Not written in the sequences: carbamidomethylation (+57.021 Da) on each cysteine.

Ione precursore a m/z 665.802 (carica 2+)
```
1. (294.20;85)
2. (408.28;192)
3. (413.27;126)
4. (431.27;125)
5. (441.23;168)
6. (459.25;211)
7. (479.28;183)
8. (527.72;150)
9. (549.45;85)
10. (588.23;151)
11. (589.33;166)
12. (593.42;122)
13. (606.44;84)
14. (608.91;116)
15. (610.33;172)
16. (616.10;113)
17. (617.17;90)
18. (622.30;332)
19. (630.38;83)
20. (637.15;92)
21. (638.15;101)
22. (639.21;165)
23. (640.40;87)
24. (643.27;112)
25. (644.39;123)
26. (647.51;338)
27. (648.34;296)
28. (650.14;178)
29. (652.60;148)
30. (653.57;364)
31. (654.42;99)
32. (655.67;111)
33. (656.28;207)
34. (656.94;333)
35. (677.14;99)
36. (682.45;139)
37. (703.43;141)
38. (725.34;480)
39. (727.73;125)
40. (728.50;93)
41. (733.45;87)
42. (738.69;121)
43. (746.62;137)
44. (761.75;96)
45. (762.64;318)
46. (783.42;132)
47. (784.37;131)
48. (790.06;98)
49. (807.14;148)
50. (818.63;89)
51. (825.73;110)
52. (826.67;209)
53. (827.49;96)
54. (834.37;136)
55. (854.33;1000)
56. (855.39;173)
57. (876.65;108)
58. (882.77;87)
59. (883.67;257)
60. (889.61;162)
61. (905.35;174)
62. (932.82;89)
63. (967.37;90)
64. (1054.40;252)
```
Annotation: y2 +FK 294.20; y3 +N 408.28; y4 +A 479.28; y5 +M 610.33; y6 +D 725.34; y7 +E 854.33; y8 +I 967.37; y9 +S 1054.40; y9^2 527.72; b4-H2O 459.25; b5-H2O 588.23; b7-H2O 834.37; b8-H2O 905.35; prec-H2O^2 656.94; y7+i 855.39
Top hit: EFSIEDMANFK - 0.99
Molecular formula: C59H87N13O20S
Theoretical neutral mass: 1329.5911 Da
Intensity explained: 35%
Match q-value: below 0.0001
Order taken from the database: E1-F2, F10-K11

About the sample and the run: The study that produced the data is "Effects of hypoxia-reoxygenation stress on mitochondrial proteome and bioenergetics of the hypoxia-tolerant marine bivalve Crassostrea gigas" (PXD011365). Sampled organism(s): Magallana gigas. Digested with trypsin. Fragment masses are of low resolution, good to about 0.5 m/z.